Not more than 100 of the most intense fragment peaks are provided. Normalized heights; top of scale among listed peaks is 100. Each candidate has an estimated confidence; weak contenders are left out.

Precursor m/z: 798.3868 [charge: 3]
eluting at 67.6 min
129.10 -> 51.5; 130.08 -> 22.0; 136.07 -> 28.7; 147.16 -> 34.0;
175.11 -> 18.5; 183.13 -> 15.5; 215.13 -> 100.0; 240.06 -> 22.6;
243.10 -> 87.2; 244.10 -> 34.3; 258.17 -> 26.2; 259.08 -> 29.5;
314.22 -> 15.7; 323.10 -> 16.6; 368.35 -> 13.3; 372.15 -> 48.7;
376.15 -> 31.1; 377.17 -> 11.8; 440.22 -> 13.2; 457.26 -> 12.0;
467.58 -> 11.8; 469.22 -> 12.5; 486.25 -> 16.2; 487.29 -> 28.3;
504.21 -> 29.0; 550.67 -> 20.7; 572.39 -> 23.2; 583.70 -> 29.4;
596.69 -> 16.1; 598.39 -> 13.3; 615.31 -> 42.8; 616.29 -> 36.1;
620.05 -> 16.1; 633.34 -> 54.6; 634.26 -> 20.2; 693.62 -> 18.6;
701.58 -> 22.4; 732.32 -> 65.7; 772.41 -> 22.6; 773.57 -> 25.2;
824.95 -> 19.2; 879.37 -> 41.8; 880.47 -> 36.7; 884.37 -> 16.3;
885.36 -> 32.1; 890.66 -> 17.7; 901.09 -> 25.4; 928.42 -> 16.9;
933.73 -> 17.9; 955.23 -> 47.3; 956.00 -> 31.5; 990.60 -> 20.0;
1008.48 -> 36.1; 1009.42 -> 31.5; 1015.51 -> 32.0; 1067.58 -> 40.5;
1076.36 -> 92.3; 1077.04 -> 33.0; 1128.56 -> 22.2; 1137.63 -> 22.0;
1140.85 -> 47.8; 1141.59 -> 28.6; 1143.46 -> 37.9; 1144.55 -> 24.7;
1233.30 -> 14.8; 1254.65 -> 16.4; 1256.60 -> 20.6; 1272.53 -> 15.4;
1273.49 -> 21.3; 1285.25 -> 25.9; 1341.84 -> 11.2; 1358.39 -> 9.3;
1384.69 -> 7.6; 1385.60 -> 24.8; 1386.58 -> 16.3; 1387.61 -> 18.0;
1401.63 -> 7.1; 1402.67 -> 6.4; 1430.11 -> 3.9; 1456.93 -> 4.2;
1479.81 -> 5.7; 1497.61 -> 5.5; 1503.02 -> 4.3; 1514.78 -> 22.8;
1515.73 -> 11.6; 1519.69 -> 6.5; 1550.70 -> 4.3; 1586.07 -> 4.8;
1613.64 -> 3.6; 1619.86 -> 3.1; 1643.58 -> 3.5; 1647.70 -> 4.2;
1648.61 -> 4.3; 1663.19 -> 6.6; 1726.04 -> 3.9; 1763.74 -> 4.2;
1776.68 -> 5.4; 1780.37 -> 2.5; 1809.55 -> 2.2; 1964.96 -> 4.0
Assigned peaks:
129.10: y1-H2O
147.16: y1
215.13: a2
243.10: b2
258.17: y2-NH3
372.15: b3
376.15: y3
440.22: y7^2+
457.26: a4
486.25: y4-H2O
487.29: y4-NH3
504.21: y4
615.31: y5-H2O
633.34: y5
634.26: y5 M+1
693.62: b11^2+
732.32: y6
879.37: y7
890.66: y14^2+
955.23: y15^2+
1008.48: y8
1076.36: y17^2+
1137.63: y9
1140.85: y18^2+
1256.60: b10
1385.60: b11
1386.58: b11 M+1
1497.61: b12-NH3
1514.78: b12
1515.73: b12 M+1
Top hit: LEELEERDLEEEFVEQTQK [fairly high, 95%]; LEELEERDELEEFVEQTQK [very low, 5%]
Elemental formula: C102H161N25O41 | Error: +4.3 ppm | Matched intensity: 48% | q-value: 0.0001 | Precursor neutral mass: 2392.139 Da | Order not fixed by the main ion series: E6-E10, T17-Q18

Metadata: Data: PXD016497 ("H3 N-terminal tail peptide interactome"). Derived from Xenopus laevis. Conditions of this sample: material: egg extract; extract: biotinylated H3.3 N-terminal tail peptide pull-down, streptavidin beads. Peptides were generated by digestion with trypsin. Instrument: Orbitrap Fusion; fragmentation: HCD. Fragment masses are of low resolution, good to about 0.5 m/z.